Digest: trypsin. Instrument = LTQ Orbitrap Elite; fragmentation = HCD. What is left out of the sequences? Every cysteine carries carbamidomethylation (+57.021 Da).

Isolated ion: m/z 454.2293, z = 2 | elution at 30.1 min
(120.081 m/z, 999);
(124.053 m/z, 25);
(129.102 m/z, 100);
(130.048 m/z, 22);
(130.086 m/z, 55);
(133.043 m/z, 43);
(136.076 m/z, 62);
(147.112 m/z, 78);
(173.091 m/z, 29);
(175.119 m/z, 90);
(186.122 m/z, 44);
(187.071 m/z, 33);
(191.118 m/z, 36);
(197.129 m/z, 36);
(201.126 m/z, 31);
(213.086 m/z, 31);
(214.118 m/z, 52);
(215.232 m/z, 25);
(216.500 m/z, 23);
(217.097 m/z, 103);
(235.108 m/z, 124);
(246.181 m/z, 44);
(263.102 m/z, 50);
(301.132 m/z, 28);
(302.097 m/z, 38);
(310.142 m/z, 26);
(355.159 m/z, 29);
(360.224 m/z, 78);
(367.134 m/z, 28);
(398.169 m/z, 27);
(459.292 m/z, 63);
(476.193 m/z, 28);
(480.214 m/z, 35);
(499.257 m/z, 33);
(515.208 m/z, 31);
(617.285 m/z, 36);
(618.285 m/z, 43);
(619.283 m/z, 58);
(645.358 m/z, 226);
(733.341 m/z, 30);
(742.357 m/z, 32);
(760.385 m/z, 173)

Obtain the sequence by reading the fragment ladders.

At charge 2+, a precursor m/z of 454.2293 gives a neutral mass of 906.444 Da.

y series, C-terminal end first, starting from the mass of water plus a proton (19.018):
y1 147.112: +128.094 = K
y2 246.181: +99.069 = V
y3 360.224: +114.043 = N
y4 459.292: +99.068 = V
y ion 645.358: +186.066 = tentatively W, or A + D, or E + G, order unknown
y ion 760.385: +115.027 = D
What is left from the last y ion to MH+: 147.07 = F

Together the steps give FD[186.066 Da]VNVK, with each open stretch written as its mass.

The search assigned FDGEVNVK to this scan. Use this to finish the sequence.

186.066 Da is GE, whose residues add up to 186.064.
Total: 906.445 Da calculated, 906.444 Da from the precursor.

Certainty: 99%
Peaks accounted for: imm F at 120.081, y(6) at 645.358, y(7) at 760.385, a(2) at 235.108, y(1)-H2O at 129.102, y(3) at 360.224, y(1) at 147.112, y(4) at 459.292, y(1)-NH3 at 130.086, internal-VN at 214.118, b(2) at 263.102, internal-VN-CO at 186.122, y(2) at 246.181, internal-DGE at 302.097, internal-GE at 187.071